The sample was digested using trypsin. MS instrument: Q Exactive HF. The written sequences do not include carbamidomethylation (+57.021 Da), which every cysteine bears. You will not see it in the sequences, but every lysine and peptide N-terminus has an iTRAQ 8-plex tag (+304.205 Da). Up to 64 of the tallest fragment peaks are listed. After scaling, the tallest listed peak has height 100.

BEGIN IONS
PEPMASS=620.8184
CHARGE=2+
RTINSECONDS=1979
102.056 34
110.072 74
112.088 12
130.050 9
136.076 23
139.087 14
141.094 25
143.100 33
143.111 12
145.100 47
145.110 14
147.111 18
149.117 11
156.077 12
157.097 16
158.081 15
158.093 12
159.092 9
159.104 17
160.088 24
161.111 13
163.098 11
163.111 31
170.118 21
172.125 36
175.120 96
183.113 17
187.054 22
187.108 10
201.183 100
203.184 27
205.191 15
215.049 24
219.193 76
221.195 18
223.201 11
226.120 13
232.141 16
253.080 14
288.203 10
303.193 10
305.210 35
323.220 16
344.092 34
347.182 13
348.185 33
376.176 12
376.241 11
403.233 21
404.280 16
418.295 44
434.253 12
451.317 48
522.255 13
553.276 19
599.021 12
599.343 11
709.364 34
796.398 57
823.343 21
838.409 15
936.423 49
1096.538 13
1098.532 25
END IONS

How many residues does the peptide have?
Residues: 7.

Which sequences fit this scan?
LCMEVER
ID confidence: probable, 85%
Also possible: none

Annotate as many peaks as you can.
175.120 [y1 +R]; 403.233 [y3 +VE]; 823.343 [y6 +CME]; 418.295 [b1 +L]; 709.364 [b3 +CM]; 838.409 [b4 +E]; 158.093 [y1-NH3]; 102.056 [imm E]; 112.088 [imm R-NH3]; 305.210 [tag ion]

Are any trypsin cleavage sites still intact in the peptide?
None present.

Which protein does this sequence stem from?
COP9 signalosome complex subunit 3 (C7M84_020335, A0A423SCF5), residues 384 to 390.

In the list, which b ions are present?
b1, b3 and b4.

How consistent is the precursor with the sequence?
By calculation the m/z is 620.8202, which means an error of -2.9 ppm.